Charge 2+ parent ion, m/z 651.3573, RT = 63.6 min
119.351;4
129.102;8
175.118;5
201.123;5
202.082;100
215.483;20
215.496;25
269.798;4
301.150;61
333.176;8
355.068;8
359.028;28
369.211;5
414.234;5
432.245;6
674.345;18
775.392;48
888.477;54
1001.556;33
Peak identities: 129.102 is y1-H2O, 202.082 is b2, 301.150 is b3, 333.176 is y3, 414.234 is b4, 432.245 is y4, 674.345 is y7, 775.392 is y8, 888.477 is y9, 1001.556 is y10
Possible identities:
- SNVILTGNAVGEK (0.99)
Modified residues: none
Calculated monoisotopic mass: 1300.6987 Da
Precursor error: +1.0 ppm
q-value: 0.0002
Protein match: Phosphoenolpyruvate synthase (ppsA, B9L961)
Position in protein: 363-375
Precursor neutral mass: 1300.700 Da

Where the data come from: Derived from Nautilia sp. PV-1. The sample: strain: PV-1; material: cells; genome: NZ_CP026530. Cleaved with trypsin. For these measurements the instrument was Q Exactive HF.